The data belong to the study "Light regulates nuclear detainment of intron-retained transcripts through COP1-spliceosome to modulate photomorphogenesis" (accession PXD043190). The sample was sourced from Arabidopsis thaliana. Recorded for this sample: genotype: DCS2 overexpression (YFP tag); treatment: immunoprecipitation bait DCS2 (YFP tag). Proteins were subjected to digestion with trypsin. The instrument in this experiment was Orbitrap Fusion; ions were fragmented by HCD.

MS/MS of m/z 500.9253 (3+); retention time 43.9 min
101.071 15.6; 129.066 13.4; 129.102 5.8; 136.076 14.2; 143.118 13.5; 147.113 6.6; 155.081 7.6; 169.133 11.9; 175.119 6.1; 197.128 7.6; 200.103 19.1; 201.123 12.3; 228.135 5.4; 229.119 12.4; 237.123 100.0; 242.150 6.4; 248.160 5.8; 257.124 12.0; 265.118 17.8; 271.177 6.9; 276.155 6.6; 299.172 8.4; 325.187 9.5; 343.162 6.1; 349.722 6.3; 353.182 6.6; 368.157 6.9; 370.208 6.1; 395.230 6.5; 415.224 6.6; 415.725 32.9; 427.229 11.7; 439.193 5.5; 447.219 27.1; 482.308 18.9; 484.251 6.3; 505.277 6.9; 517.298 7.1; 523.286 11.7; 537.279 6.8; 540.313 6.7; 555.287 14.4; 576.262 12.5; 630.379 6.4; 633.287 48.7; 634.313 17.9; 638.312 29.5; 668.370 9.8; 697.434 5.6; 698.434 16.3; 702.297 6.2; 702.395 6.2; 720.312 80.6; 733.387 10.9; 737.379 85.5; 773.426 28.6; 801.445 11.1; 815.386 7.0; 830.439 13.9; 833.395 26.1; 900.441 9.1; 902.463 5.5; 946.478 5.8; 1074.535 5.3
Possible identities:
1. GAAVQGAILSGEGNEK	99%
Mods: none; Bonds covered: 13 of 15; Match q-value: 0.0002; Cleavage: one end was not made by the enzyme
Assignments: 147.113 (y1+); 276.155 (y2+); 447.219 (y4+); 576.262 (y5+); 633.287 (y6+); 720.312 (y7+); 833.395 (y8+); 946.478 (y9+); 1074.535 (y11+); 129.066 (b2+); 200.103 (b3+); 299.172 (b4+); 427.229 (b5+); 484.251 (b6+); 555.287 (b7+); 668.370 (b8+); 129.102 (y1-H2O+); 702.297 (y7-H2O+); 815.386 (y8-H2O+); 537.279 (b7-H2O+); 101.071 (a2+); 271.177 (a4+); 242.150 (internal-AAV); 257.124 (internal-QGA); 370.208 (internal-AAVQ)